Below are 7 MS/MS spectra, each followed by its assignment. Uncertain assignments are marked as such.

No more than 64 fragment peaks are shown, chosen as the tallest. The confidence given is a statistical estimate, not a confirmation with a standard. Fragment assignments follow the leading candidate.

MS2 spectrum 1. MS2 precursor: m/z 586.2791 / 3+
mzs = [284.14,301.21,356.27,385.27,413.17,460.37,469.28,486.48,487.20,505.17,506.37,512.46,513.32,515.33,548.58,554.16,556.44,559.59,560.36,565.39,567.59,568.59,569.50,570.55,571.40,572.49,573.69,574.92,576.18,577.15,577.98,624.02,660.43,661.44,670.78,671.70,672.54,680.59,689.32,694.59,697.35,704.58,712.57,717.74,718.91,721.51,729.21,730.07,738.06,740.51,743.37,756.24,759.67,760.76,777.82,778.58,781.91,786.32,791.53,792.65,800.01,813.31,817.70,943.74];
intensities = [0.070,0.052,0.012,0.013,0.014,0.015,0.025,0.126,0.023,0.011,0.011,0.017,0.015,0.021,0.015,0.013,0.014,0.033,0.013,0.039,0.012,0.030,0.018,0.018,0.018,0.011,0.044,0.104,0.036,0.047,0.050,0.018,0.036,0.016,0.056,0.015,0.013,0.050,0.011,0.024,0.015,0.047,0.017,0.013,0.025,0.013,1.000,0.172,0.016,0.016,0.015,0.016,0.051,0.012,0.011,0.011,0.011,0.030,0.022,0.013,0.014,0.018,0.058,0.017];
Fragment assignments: b2-NH3 284.14, b2 301.21, y12^3 486.48, b10^2 577.98, y11^2 680.59, y12^2 729.21
Best candidate: WNPLASM[Oxidation]SHNEIWR
Chance of being right: 0.65
Alternative assignments: none found

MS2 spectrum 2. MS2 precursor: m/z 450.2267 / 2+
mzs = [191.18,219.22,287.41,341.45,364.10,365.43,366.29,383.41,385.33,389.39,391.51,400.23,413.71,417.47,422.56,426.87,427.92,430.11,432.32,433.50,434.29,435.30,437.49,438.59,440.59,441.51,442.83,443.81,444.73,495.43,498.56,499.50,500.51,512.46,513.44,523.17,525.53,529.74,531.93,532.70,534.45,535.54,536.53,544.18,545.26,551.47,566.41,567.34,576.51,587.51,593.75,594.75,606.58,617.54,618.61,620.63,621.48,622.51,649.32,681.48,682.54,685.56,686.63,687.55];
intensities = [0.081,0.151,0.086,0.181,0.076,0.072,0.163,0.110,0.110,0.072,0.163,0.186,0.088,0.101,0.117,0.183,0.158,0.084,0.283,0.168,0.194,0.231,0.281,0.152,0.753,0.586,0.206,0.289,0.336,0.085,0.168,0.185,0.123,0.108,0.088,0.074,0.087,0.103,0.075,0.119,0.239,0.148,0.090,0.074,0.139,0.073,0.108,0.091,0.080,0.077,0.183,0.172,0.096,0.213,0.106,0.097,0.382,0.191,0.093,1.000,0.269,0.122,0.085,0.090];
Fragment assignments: a2 191.18, b2 219.22, y5^2 341.45, b3 366.29, y3 435.30, y4 534.45, y5 681.48, y5 M+1 682.54
Best candidate: FAFVEMR
Chance of being right: 0.35
Alternative assignments: none found

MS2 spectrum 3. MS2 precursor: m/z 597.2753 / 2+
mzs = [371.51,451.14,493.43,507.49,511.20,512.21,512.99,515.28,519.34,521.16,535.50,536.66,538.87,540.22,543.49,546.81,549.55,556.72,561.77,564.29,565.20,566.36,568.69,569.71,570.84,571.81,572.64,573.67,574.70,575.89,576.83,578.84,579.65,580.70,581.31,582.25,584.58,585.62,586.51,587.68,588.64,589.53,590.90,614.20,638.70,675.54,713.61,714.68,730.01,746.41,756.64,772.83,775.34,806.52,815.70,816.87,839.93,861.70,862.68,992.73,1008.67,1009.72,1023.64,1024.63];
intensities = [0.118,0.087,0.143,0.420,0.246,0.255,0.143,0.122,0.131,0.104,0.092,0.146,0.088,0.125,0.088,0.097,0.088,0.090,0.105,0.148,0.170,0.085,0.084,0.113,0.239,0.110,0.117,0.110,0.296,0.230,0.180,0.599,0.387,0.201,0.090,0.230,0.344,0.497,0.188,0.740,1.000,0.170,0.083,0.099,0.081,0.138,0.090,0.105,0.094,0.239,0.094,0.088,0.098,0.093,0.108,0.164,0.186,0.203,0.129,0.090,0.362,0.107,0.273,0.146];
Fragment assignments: b5 519.34, precursor-H2O^2 588.64, y7 675.54, y8 746.41, y10 1008.67, y10 M+1 1009.72
Best candidate: NAFDAGEDGLGK
Chance of being right: 0.60
Alternative assignments: none found

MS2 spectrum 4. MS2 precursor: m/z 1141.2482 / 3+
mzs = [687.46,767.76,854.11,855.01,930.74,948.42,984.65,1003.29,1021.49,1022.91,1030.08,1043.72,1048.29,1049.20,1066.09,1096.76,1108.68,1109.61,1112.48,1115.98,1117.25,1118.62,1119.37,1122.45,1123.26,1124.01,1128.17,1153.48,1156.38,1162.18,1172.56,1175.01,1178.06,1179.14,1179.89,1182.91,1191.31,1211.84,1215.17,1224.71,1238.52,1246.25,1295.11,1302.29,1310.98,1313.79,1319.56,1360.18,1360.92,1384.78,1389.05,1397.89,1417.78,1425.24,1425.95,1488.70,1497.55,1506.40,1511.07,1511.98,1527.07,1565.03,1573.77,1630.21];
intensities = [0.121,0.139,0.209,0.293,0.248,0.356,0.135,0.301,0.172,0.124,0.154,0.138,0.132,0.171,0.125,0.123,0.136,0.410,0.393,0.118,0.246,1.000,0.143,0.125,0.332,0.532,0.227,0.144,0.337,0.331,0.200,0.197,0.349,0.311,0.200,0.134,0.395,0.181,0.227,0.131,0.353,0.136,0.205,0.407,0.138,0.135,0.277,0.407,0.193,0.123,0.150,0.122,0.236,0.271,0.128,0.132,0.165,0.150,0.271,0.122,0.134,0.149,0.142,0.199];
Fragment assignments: b21^2 1066.09, b25^2 1295.11, b13 1313.79, y27^2 1417.78, y29^2 or b29^2 1488.70
Best candidate: SSDRAAIAVQLSNYSGRLLGAIWGTAADMVGDR
Chance of being right: 0.50
Alternative assignments: none found

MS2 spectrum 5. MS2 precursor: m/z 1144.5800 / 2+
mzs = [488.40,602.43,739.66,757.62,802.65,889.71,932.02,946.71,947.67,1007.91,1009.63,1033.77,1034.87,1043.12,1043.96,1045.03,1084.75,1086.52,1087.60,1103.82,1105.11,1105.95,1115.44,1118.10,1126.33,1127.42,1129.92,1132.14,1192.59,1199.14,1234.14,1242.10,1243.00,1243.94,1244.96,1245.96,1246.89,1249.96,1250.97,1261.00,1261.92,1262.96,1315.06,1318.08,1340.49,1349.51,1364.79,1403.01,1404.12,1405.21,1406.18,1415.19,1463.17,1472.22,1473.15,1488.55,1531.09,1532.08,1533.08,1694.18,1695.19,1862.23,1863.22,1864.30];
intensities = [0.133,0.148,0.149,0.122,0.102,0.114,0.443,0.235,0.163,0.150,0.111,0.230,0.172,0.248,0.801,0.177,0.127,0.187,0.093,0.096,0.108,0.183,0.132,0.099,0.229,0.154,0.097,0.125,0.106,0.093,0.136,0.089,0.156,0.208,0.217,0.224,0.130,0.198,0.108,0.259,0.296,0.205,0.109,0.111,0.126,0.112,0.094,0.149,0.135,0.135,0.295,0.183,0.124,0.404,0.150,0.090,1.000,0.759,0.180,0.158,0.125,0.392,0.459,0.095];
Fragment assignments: -
Best candidate: not identified

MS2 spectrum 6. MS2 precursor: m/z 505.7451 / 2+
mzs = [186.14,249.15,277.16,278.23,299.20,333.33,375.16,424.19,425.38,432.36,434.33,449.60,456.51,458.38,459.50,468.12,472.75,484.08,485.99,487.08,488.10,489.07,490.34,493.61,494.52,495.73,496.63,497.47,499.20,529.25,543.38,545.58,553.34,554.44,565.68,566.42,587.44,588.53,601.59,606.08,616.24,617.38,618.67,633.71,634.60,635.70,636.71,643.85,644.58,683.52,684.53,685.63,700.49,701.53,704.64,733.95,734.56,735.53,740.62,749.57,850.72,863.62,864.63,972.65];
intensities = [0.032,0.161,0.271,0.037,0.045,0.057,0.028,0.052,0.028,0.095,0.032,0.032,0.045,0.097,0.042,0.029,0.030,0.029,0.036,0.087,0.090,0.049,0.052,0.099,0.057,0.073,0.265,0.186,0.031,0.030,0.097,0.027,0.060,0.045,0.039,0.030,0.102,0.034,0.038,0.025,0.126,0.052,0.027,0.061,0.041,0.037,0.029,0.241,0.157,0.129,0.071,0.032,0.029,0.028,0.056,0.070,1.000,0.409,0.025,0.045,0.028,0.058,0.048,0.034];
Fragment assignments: -
Best candidate: no peptide assigned

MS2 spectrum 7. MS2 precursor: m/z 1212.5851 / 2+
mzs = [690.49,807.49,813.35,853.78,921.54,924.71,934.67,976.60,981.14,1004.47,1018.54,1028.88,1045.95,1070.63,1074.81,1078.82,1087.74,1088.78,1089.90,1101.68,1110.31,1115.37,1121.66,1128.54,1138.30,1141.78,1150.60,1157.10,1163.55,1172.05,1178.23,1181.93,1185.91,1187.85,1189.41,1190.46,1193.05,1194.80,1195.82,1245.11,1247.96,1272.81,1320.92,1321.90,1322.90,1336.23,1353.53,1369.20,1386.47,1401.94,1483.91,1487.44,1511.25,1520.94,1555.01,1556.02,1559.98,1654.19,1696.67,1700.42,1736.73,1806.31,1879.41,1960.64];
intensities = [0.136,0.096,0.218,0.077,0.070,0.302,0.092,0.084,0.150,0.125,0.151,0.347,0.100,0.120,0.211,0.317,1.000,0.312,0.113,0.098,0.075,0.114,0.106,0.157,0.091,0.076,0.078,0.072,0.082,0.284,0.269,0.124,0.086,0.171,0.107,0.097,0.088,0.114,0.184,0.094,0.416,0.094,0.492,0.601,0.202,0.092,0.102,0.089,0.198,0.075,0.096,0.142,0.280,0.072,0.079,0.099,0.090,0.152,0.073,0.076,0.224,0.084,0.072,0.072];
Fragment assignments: -
Best candidate: no confident match

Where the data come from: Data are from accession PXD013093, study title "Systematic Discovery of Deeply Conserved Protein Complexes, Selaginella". organism=Selaginella moellendorffii. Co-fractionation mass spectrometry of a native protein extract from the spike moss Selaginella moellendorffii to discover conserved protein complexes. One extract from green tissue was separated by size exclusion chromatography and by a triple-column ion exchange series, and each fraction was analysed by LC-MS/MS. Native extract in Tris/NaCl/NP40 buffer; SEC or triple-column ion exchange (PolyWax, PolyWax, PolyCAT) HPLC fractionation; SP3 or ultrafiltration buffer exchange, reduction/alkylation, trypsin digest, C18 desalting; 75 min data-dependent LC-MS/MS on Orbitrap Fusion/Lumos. The digest was prepared with trypsin. The instrument used was Orbitrap Fusion Lumos. Fragments were measured at unit resolution, so match them within 0.5 m/z.